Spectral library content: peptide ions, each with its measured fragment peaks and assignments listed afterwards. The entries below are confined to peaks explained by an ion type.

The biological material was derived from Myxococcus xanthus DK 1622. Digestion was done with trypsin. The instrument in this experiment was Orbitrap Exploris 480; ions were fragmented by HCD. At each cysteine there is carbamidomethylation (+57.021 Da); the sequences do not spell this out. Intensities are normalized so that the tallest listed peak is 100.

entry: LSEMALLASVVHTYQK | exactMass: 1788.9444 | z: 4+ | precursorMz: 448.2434
# m/z (Th), Abundance, assignment
330.17, 15, b3
419.16, 15, internal-SEMA
437.74, 14, y7²⁺
438.24, 16, y3
481.26, 54, y8²⁺
507.77, 17, y9-H2O²⁺
514.23, 24, b5-H2O
516.78, 100, y9²⁺
532.25, 31, b5
539.29, 25, y4
573.32, 42, y10²⁺
645.33, 21, b6
676.35, 47, y5
775.42, 52, y6
961.50, 20, y8
$$$$
ID confidence: 0.99

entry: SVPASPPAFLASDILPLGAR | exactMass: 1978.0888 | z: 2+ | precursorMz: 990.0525
# m/z (Th), Abundance, assignment
256.13, 15, internal-PAS
266.15, 3, b3-H2O
303.18, 2, y3
339.20, 2, internal-PLGA
413.22, 1, internal-PPAF
424.22, 5, b5-H2O
442.23, 3, b5
513.32, 13, y5
521.27, 3, b6-H2O
626.40, 3, y6
720.91, 3, y14²⁺
739.49, 4, y7
769.44, 100, y15²⁺
803.96, 2, y16-H2O²⁺
812.96, 7, y16²⁺
854.50, 3, y8
888.00, 4, y18-H2O²⁺
888.48, 4, y18-NH3²⁺
897.00, 48, y18²⁺
941.54, 6, y9
1012.58, 8, y10
1125.66, 8, y11
1272.73, 6, y12
1343.76, 3, y13
1440.81, 13, y14
1537.88, 33, y15
1624.91, 6, y16
1792.97, 2, y18
$$$$
ID confidence: 0.99